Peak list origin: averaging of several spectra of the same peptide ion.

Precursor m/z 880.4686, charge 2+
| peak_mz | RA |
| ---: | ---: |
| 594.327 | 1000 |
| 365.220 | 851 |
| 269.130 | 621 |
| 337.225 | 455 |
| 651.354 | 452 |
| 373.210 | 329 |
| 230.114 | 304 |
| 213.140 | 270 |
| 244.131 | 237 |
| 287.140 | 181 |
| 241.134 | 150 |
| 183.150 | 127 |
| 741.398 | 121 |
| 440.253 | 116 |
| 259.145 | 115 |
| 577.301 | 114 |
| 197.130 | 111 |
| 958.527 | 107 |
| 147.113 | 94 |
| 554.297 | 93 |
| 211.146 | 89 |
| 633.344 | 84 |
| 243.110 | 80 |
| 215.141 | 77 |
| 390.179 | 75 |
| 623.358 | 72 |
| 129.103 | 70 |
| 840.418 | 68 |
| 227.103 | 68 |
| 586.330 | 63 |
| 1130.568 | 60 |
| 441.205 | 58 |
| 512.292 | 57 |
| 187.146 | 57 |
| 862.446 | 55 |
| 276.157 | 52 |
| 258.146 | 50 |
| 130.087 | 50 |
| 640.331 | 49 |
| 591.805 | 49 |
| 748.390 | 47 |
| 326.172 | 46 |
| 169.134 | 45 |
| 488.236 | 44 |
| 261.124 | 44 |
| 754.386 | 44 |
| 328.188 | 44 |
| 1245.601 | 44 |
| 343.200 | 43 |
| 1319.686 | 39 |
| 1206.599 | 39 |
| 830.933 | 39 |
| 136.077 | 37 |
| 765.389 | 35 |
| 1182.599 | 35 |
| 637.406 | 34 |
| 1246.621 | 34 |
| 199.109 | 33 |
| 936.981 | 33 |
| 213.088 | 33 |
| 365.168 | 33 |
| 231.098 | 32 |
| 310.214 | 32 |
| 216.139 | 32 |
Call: VPIMIDSSKWDVIEK (confidence 0.90)
Mods: none | Elemental formula: C80H130N18O24S | Matched intensity: 13% | Protein match: Methionine synthase (metH, P13009) | Organism: Escherichia coli | Residues whose order the peaks leave open: D6-I13
Peaks accounted for: b6-H2O = 651.354 | b2 = 197.130 | y1 = 147.113 | y1-H2O = 129.103 | y2 = 276.157 | y2-H2O = 258.146 | y1-NH3 = 130.087 | a2 = 169.134 | y11 = 1319.686 | y10 = 1206.599 | y14²⁺ = 830.933 | b3 = 310.214

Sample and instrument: Taxonomy: Escherichia coli. The fragmentation method was HCD.